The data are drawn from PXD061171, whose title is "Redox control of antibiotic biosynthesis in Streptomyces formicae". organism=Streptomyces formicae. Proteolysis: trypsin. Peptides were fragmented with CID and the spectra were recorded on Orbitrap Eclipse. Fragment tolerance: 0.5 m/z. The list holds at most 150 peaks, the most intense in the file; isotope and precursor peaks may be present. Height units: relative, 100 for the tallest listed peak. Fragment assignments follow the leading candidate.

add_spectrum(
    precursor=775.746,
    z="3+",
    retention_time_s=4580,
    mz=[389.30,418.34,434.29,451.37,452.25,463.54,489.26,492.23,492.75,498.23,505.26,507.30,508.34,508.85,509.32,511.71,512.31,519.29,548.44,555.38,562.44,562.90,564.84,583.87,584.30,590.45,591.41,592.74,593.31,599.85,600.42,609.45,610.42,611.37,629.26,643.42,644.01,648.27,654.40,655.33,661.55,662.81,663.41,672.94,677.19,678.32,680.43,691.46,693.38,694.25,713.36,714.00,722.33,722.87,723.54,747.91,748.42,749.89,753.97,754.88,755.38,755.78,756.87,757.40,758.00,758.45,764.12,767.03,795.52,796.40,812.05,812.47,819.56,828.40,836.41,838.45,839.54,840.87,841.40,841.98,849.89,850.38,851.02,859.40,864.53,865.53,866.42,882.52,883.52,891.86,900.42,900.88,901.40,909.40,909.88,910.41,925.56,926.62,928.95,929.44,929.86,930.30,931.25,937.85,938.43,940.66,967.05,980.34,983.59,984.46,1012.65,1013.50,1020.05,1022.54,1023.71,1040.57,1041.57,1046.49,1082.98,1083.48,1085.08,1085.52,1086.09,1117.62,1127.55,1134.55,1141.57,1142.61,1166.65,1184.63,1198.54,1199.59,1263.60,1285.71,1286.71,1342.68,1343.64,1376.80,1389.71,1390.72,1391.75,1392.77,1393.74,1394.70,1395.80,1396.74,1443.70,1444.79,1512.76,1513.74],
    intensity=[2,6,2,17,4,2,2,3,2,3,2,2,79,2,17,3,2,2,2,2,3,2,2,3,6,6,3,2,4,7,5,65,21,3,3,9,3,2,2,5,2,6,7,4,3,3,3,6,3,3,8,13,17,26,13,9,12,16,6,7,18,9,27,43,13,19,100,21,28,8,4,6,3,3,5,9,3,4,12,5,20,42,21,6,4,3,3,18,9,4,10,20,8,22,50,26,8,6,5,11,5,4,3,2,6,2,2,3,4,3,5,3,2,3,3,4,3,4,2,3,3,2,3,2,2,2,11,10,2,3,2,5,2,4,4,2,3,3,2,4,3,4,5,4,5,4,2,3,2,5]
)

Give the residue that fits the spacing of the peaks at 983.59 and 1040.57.
Difference 56.98, in line with glycine (G) (residue mass 57.02).

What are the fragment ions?
508.34 (y2), 609.45 (y3), 909.88 (b15(2+)), 795.52 (y4), 756.87 (b13-18(2+)), 610.42 (y3+i), 849.89 (b14-18(2+)), 882.52 (y5), 722.33 (b12(2+)), 451.37 (y1), 1141.57 (b8), 900.42 (b15-18(2+)), 838.45 (b5), 643.42 (b10(2+)), 883.52 (y5+i), 713.36 (b12-18(2+)), 925.56 (b6), 796.40 (y4+i), 926.62 (b6+i), 691.46 (b4), 418.34 (b1), 590.45 (b3), 1012.65 (b7), 452.25 (y1+i), 983.59 (y6), 864.53 (y5-18), 1285.71 (b10), 1040.57 (y7), 839.54 (b5+i), 1184.63 (y9), 1041.57 (y7+i), 1013.50 (b7+i), 984.46 (y6+i), 1443.70 (b12), 1127.55 (y8), 1342.68 (b11)

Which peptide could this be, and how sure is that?
1. (+304.21)-LTATFSSEGSGTSWTGK(+304.21): 99%

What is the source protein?
chitinase (KY5_0974, A0A291Q306), residues 47 to 63.